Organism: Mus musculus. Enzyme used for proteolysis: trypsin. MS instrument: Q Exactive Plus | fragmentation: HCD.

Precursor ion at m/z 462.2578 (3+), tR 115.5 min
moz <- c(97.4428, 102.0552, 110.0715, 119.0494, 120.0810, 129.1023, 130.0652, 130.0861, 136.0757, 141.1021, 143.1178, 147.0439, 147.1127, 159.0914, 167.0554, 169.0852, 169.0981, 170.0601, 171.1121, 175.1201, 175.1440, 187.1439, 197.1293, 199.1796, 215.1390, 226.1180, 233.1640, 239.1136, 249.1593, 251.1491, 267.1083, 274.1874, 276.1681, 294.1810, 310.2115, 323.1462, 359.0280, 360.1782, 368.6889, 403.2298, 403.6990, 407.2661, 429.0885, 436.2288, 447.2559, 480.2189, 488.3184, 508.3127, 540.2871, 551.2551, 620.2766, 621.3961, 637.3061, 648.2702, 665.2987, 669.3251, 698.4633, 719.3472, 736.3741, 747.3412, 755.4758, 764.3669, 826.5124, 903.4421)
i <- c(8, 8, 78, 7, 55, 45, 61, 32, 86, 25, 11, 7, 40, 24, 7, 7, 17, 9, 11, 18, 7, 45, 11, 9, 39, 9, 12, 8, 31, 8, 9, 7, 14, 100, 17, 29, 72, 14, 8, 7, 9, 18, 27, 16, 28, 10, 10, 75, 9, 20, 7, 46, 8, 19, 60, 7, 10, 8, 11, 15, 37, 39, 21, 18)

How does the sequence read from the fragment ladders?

The 3+ precursor at m/z 462.2578 corresponds to a neutral mass of 1383.752 Da.

y ladder, read from the C-terminal end, beginning with water plus a proton (19.018):
y1 147.1127: +128.0949 = K
y2 294.1810: +147.0683 = F
y3 407.2661: +113.0851 = L/I
y4 508.3127: +101.0466 = T
y5 621.3961: +113.0834 = L/I
What remains between the final y ion and the whole peptide (MH+)? 763.36 = a gap, left open

The b-ion series, read from the N-terminus, with a start of 1.007 (one proton):
b? 323.1462: +322.1389 = a gap, left open
b? 436.2288: +113.0826 = L/I
b? 551.2551: +115.0263 = D
b? 665.2987: +114.0436 = N
b? 764.3669: +99.0682 = V

What the steps support is [322.1389 Da]LDNVLTLFK; they leave the rest open. Mass does not tell L from I, so L stands for either.

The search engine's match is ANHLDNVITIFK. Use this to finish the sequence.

322.1389: ANH, 322.139 by calculation
Whole peptide: calculated 1383.751 Da, measured 1383.752.

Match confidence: 0.99
Annotation: 110.0715 (imm(H)), 120.0810 (imm(F)), 129.1023 (y1-18), 130.0861 (y1-17), 147.1127 (y1), 187.1439 (internal IT-28), 197.1293 (internal IT-18), 215.1390 (internal IT), 251.1491 (internal HL), 276.1681 (y2-18), 294.1810 (y2), 323.1462 (b3), 407.2661 (y3), 436.2288 (b4), 480.2189 (internal NHLD), 508.3127 (y4), 551.2551 (b5), 621.3961 (y5), 637.3061 (a6), 648.2702 (b6-17), 665.2987 (b6), 736.3741 (a7), 747.3412 (b7-17), 764.3669 (b7)